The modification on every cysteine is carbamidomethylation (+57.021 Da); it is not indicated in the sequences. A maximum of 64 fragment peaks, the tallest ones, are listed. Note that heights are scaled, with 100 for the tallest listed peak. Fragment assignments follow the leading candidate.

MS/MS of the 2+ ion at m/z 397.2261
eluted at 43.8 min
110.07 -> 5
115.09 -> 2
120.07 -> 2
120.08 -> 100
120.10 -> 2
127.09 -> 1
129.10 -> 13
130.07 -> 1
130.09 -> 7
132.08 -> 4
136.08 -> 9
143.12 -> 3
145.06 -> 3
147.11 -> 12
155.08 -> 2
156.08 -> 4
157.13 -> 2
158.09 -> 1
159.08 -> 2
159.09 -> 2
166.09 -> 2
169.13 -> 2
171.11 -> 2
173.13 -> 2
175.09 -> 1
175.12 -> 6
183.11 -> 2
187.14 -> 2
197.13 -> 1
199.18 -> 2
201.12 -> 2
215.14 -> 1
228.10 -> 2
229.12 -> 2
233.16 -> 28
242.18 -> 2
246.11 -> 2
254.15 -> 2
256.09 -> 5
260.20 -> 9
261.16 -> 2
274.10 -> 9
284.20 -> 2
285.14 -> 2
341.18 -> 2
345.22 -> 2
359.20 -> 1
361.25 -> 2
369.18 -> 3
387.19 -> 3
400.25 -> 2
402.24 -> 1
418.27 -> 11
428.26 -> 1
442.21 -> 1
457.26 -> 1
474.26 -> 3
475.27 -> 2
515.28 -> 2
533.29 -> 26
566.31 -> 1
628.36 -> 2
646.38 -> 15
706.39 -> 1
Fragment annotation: y1 (147.11), y2 (260.20), y3 (361.25), y4 (418.27), y5 (533.29), y6 (646.38), b2 (261.16), y1-H2O (129.10), y1-NH3 (130.09), y2-H2O (242.18), y4-H2O (400.25), y4-NH3++ (201.12), y5-H2O (515.28), y6-H2O (628.36), a2 (233.16), GT internal (159.08), TL-CO internal (187.14), TL-H2O internal (197.13), TL internal (215.14), LD internal (229.12), DGT-H2O internal (256.09), DGT internal (274.10), LDGT internal (387.19), Imm-F (120.08)
Top candidate: FLDGTLK
Reliability: 99%
Theoretical neutral mass: 792.4382 Da | Precursor error: -0.6 ppm | Intensity explained: 74% | Bonds covered: 6 of 6 | Source protein: Galactose mutarotase (GALM, Q96C23) | Position in protein: 285-291 | Species: Homo sapiens | Residues whose order the peaks leave open: none

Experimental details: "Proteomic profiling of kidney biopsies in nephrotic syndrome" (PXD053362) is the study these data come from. The biological material was derived from Homo sapiens. Recorded for this sample: material: laser-microdissected kidney biopsy tissue (FFPE); clinical group: idiopathic nephrotic syndrome. The peptides come from proteins digested with trypsin. Instrument: Orbitrap Exploris 480, HCD.